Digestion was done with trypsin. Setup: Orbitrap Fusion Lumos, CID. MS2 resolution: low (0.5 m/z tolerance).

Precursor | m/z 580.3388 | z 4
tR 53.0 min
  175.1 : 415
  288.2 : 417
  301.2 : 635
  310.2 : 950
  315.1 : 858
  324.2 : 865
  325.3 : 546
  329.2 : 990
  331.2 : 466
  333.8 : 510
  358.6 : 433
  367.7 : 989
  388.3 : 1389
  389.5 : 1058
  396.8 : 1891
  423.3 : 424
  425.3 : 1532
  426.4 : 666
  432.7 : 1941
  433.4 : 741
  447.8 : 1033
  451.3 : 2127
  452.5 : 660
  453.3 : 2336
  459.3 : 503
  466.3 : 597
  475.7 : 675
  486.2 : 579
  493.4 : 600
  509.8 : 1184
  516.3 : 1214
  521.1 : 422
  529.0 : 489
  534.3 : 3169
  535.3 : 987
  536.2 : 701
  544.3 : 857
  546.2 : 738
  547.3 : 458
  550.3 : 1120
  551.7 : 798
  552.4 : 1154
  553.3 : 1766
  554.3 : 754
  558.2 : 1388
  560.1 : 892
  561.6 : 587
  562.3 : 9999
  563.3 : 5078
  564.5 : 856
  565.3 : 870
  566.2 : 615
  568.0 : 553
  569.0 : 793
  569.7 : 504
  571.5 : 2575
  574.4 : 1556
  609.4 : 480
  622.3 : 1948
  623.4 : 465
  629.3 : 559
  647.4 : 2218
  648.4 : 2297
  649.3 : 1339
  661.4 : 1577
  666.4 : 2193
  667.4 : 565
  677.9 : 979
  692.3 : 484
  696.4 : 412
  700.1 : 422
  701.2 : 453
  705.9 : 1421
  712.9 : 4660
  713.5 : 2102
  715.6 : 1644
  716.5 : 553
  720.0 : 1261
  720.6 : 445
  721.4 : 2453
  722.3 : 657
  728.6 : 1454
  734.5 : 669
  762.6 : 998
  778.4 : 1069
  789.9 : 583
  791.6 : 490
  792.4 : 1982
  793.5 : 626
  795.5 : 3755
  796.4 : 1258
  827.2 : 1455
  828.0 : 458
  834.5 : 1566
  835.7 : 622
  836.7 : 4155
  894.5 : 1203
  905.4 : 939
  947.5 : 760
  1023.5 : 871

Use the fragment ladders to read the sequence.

The precursor at m/z 580.3388 with charge 4+ has a neutral mass of 2317.326 Da.

y series, read from the C-terminus, beginning at water plus a proton (19.018):
y1 175.1: +156.1 = R
y2 288.2: +113.1 = L/I
y3 425.3: +137.1 = H
y4 553.3: +128.0 = Q
y5 666.4: +113.1 = L/I
y6 795.5: +129.1 = E
y7 894.5: +99.0 = V
y8 1023.5: +129.0 = E
Interval from the last y ion to the full peptide (MH+): 1294.8 = a gap (residues unknown)

In the b series, reading runs from the N-terminus and begins at a proton (1.007):
b1 433.4: +432.4 = Q with the terminal +304.21
b2 534.3: +100.9 = T
b3 647.4: +113.1 = L/I
b4 734.5: +87.1 = S

b 734.5 plus y 1023.5 differs from the neutral mass plus two protons by 561.3 = a mass that would fit E + K(+304.21)

Together the steps give [+304.2071]-QTLS(561.3 Da)EVELQHLR, with each open stretch written as its mass. Read L as L or I.

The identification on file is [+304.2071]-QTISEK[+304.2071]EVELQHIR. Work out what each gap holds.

Gap 561.3 -> EK[+304.2071] (561.345)
Calculated mass 2317.325 Da; observed 2317.326 Da.

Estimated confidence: 99%
Identified fragments: 712.9 (b7^2), 836.7 (y11^2), 795.5 (y6), 534.3 (b2), 648.4 (y5-18 or b6^2), 647.4 (b3), 666.4 (y5), 553.3 (y4), 425.3 (y3), 827.2 (b9^2), 728.6 (y9^2), 796.4 (y6 M+1), 894.5 (y7), 778.4 (y6-17), 447.8 (y7^2), 762.6 (b8^2), 1023.5 (y8), 947.5 (b11^2), 554.3 (y4 M+1), 433.4 (b1), 734.5 (b4), 667.4 (y5 M+1), 288.2 (y2), 175.1 (y1)